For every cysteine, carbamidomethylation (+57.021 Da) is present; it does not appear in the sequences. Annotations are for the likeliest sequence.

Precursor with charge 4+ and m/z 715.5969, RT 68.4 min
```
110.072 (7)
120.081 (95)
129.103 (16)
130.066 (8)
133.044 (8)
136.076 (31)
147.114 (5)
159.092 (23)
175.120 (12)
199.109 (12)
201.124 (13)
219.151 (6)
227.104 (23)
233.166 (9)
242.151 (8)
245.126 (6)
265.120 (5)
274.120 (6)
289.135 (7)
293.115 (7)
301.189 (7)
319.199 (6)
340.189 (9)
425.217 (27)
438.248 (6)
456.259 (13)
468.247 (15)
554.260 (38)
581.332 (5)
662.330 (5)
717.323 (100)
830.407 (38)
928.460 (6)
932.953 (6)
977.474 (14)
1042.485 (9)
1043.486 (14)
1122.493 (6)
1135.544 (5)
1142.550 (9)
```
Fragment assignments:
- y1, 175.120
- y3, 425.217
- y4, 554.260
- y5, 717.323
- y6, 830.407
- y7, 977.474
- y9, 1135.544
- b9, 1122.493
- y2-NH3, 245.126
- b16-H2O++, 932.953
- a2, 201.124
- internal YE-CO, 265.120
- internal CK, 289.135
- internal YE, 293.115
- immonium F, 120.081
- immonium C(cam), 133.044
- immonium Y, 136.076
Putative peptide: EVCKNYQEAKDVFLGTFLYEYSR (0.90)
PTMs: only the fixed ones | Monoisotopic mass: 2858.3585 Da | Precursor error: -0.0 ppm | Bond coverage: 8 of 22 | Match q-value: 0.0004 | Protein: Albumin (ALB, A0A6J2DJK1) | Residues: 338-360 | Organism: Zalophus californianus | Measured neutral mass: 2858.358 Da | Order taken from the database: E1-A9, K10-L14, G15-T16, Y21-S22

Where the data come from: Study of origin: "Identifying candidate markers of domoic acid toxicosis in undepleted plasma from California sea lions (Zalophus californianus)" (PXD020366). The material is from Zalophus californianus. Experimental condition: material: plasma, undepleted. The protease here was trypsin. For these measurements the instrument was Orbitrap Fusion Lumos.